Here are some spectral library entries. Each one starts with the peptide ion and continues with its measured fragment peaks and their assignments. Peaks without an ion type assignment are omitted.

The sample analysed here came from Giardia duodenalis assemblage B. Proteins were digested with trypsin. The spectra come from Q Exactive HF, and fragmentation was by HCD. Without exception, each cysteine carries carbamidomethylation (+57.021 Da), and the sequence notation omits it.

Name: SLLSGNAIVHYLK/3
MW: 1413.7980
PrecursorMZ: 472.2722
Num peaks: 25
110.071 9 imm H
129.102 18 y1-H2O
130.086 10 y1-NH3
136.075 12 imm Y
147.112 18 y1
172.071 3 int(GN)
173.128 89 a2
183.112 9 b2-H2O
201.123 100 b2
237.135 3 int(VH)
243.109 3 int(GNA)
259.104 4 int(SGN)
260.198 4 y2
301.129 6 int(HY)
330.138 7 int(SGNA)
400.199 3 int(VHY)
423.258 5 y3
507.791 3 y9++
513.283 3 int(IVHY)
551.306 6 y10++
560.321 10 y4
659.386 13 y5
772.470 9 y6
843.507 6 y7
1014.571 4 y9
Posterior probability: 99%